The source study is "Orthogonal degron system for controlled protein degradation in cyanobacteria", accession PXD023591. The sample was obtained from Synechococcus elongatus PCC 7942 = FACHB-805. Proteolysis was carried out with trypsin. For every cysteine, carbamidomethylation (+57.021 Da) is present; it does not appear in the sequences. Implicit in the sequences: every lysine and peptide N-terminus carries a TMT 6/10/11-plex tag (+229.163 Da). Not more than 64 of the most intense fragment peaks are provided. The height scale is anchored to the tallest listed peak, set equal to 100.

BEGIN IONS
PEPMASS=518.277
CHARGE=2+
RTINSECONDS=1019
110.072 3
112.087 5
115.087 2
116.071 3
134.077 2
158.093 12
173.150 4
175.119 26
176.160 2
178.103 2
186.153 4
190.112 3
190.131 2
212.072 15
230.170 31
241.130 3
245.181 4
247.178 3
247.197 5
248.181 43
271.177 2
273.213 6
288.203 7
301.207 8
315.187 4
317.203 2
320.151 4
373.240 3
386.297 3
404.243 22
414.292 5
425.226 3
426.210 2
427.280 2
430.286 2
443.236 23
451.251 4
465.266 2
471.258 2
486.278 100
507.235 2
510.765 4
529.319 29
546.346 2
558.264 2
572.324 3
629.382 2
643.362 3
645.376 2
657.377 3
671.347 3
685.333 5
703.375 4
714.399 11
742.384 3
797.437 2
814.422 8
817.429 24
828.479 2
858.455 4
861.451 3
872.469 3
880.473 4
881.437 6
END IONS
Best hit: AIDQGM(+15.99)R (confident, 99%)
Calculated mass: 1034.5382 Da
Backbone bonds with an ion: 6 of 6
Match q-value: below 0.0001
From protein: Small ribosomal subunit protein uS11 (rpsK, Q31L29)
Organism: Synechococcus elongatus
Matched peaks: 112.087 = Imm-R-17; 158.093 = y1-17; 175.119 = y1; 230.170 = whole tag; 273.213 = a1; 301.207 = b1; 386.297 = a2; 414.292 = b2; 443.236 = y4-64; 486.278 = p-64^2+; 507.235 = y4; 529.319 = b3; 558.264 = y5-64; 629.382 = a4; 657.377 = b4; 671.347 = y6-64; 714.399 = b5; 797.437 = b6-64